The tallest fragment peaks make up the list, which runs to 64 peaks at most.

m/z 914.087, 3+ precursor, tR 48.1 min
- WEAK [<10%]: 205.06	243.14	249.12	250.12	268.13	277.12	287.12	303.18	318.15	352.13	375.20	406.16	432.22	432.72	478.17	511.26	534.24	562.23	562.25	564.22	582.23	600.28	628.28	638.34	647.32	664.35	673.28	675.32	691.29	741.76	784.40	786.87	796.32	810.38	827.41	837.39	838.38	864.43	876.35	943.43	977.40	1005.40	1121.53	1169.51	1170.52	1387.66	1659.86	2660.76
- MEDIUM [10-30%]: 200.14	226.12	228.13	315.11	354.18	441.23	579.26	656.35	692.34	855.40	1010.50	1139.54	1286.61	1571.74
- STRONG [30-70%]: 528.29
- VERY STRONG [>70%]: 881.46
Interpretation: (+57.02)-GIFGM(+15.99)IYPGC(+57.02)PSTFEEPQQPQQR
Reliability: favoured
Fragment annotation:
881.46 → y7
528.29 → y4
200.14 → a2
1139.54 → y9
579.26 → b5
441.23 → y7^2
1010.50 → y8
656.35 → y5
1286.61 → y10
692.34 → b6
228.13 → b2
315.11 → int(PGC(+57.02))
226.12 → int(PQ)
354.18 → int(PQQ)
855.40 → b7
1571.74 → y13
352.13 → int(FGM(+15.99))
691.29 → int(PSTFEE)
1387.66 → y11
511.26 → y4-NH3
432.72 → y7-NH3^2
784.40 → y6
864.43 → y7-NH3
478.17 → int(YPGC(+57.02))
838.38 → y21^3
827.41 → a7
249.12 → int(TF)
432.22 → b4
375.20 → b3
562.25 → int(PSTFE)
205.06 → int(GM(+15.99))
1169.51 → b10
1121.53 → y9-H2O
303.18 → y2
837.39 → b7-H2O
277.12 → int(FE)
406.16 → int(FEE)
943.43 → y16^2
664.35 → a6
318.15 → int(GM(+15.99)I)

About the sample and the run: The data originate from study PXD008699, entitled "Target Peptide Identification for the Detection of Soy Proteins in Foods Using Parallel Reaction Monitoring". This one is from Glycine max. The sample: material: seed (soy ingredient); extract: Tris-HCl urea DTT PVPP buffer, tryptic digest. Proteolytic enzyme: trypsin. The instrument was Q Exactive, and the fragmentation method was HCD.